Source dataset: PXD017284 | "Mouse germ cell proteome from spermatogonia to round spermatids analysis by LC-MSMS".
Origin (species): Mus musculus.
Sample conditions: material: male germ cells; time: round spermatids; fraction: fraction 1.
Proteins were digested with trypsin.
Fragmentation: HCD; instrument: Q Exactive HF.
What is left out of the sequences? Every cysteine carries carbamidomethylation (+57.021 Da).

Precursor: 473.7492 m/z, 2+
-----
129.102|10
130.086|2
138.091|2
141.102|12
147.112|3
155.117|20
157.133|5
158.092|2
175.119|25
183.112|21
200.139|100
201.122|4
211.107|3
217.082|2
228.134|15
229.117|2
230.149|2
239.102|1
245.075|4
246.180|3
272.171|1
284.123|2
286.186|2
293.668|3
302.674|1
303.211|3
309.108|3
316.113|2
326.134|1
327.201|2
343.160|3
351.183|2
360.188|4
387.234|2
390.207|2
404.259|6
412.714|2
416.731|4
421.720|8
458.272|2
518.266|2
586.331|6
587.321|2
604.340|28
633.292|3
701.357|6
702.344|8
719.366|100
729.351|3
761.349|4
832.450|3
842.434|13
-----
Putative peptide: NIDEATKR [very strong, 99%]
Modifications: none
Precursor mass error: -4.3 ppm
Bonds covered: 6 of 7
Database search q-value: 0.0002
From protein: Glycylpeptide N-tetradecanoyltransferase 2 (Nmt2, O70311)
Location: 141-148
Species: Mus musculus
Observed mass: 945.484 Da
Fragment assignments:
-----
129.102|10 unknown
130.086|2 unknown
138.091|2 unknown
141.102|12 unknown
147.112|3 unknown
155.117|20 unknown
157.133|5 unknown
158.092|2 y1-NH3+
175.119|25 y1+
183.112|21 unknown
200.139|100 a2+
201.122|4 internal ID-CO
211.107|3 b2-NH3+
217.082|2 internal DE-CO
228.134|15 b2+
229.117|2 internal ID
230.149|2 internal TK
239.102|1 unknown
245.075|4 internal DE
246.180|3 unknown
272.171|1 unknown
284.123|2 unknown
286.186|2 y2-NH3+
293.668|3 y5-H2O++
302.674|1 y5++
303.211|3 y2+
309.108|3 unknown
316.113|2 internal DEA
326.134|1 b3-NH3+
327.201|2 unknown
343.160|3 b3+
351.183|2 y6-H2O++
360.188|4 y6++
387.234|2 y3-NH3+
390.207|2 unknown
404.259|6 y3+
412.714|2 unknown
416.731|4 y7++
421.720|8 unknown
458.272|2 y4-NH3+
518.266|2 unknown
586.331|6 y5-H2O+
587.321|2 unknown
604.340|28 y5+
633.292|3 unknown
701.357|6 y6-H2O+
702.344|8 y6-NH3+
719.366|100 y6+
729.351|3 unknown
761.349|4 unknown
832.450|3 y7+
842.434|13 unknown
-----